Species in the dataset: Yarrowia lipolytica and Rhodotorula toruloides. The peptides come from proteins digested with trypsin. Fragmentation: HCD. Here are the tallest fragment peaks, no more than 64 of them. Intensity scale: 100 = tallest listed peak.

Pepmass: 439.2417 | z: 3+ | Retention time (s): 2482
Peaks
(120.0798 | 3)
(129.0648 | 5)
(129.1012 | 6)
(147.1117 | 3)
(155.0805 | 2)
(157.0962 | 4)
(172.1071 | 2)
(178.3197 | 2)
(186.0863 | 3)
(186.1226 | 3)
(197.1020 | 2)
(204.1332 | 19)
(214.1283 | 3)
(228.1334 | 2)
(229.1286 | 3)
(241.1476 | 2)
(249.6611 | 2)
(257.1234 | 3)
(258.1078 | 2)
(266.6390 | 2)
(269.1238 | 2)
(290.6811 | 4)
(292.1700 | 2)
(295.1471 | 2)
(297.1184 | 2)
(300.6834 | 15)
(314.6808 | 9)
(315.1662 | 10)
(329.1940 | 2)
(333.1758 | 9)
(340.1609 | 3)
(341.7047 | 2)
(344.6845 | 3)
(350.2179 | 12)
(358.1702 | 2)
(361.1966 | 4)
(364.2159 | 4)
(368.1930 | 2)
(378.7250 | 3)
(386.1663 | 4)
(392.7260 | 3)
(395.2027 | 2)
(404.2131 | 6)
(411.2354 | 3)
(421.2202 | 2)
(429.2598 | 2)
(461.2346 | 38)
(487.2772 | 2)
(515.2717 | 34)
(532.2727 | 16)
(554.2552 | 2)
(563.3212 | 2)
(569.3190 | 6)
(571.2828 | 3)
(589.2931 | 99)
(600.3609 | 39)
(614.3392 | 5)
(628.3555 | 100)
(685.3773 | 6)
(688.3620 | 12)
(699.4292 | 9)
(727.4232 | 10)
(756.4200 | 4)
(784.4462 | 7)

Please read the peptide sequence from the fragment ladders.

A neutral mass of 1314.703 Da follows from the precursor at m/z 439.2417 with charge 3+.

Start at 19.018 (water plus a proton) and follow the y series from the C-terminus:
y1 147.1117: +128.0939 = K
y2 204.1332: +57.0215 = G
y3 333.1758: +129.0426 = E
y4 404.2131: +71.0373 = A
y5 461.2346: +57.0215 = G
y6 532.2727: +71.0381 = A
y7 589.2931: +57.0204 = G
y8 688.3620: +99.0689 = V
The last y ion falls 627.35 short of MH+, which corresponds to a gap, not read here

Starting from a proton (1.007), the b series reads from the N-terminus:
b2 214.1283: +213.1210 = perhaps G + R, or N + V (order unknown)
b3 361.1966: +147.0683 = F
b5 515.2717: +154.0751 = perhaps G + P (order unknown)
b6 628.3555: +113.0838 = L/I
b7 727.4232: +99.0677 = V
b8 784.4462: +57.0230 = G

Reading, N- to C-terminus: [213.1210 Da]F[154.0751 Da]LVGAGAEGK (unresolved stretches are given as masses). Mass does not tell L from I, so L stands for either.

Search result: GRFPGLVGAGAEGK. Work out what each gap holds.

213.1210 = GR (calculated 213.123)
154.0751 = PG (calculated 154.074)
The peptide's calculated mass is 1314.704 Da.

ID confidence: 99%
Assignments: 120.0798 is F immonium; 129.0648 is int(GA); 129.1012 is y_1-H2O; 147.1117 is y_1; 155.0805 is int(PG); 157.0962 is int(VG); 186.0863 is int(GAG); 186.1226 is y_2-H2O; 197.1020 is b_2-NH3; 204.1332 is y_2; 214.1283 is b_2; 228.1334 is int(VGA); 257.1234 is int(GAGA); 258.1078 is int(GAE); 266.6390 is y_6++; 295.1471 is y_7++; 314.6808 is b_6++; 315.1662 is y_3-H2O; 333.1758 is y_3; 344.6845 is y_8++; 361.1966 is b_3; 364.2159 is b_7++; 392.7260 is b_8++; 404.2131 is y_4; 421.2202 is y_10-NH3++; 461.2346 is y_5; 487.2772 is a_5; 515.2717 is b_5; 532.2727 is y_6; 571.2828 is y_7-H2O; 589.2931 is y_7; 600.3609 is a_6; 628.3555 is b_6; 688.3620 is y_8; 699.4292 is a_7; 727.4232 is b_7; 784.4462 is b_8